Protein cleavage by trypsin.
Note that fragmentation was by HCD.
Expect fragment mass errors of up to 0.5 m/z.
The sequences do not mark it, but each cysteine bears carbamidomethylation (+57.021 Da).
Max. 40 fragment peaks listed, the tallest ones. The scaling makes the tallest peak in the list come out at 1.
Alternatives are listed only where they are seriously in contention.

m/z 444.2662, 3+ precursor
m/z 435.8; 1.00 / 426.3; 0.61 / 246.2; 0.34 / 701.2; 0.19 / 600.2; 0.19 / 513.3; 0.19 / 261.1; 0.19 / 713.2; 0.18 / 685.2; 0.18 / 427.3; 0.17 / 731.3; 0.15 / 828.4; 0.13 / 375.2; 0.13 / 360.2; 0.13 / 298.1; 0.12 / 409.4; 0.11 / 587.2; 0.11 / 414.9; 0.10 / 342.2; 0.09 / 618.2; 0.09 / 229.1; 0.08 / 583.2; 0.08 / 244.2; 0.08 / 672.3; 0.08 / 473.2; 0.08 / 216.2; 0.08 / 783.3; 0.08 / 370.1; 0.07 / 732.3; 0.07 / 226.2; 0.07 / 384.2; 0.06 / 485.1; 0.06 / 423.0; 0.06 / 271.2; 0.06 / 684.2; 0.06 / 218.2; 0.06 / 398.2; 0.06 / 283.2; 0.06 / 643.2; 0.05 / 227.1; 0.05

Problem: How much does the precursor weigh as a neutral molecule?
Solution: With 1.00728 as the proton mass, (m/z − 1.00728) × 3 = 1329.777 Da.

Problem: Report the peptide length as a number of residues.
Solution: Length: 11 residues.

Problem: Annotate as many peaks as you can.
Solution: 828.4 = y7, 414.9 = y7++, 261.1 = b2, 423.0 = b7++, 485.1 = b4-H2O, 713.2 = b6-H2O, 600.2 = b5 or y5, 731.3 = y6 or b6

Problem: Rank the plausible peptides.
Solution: IFELPMNLLLK (highly likely, 95%)

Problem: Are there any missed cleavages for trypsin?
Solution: No.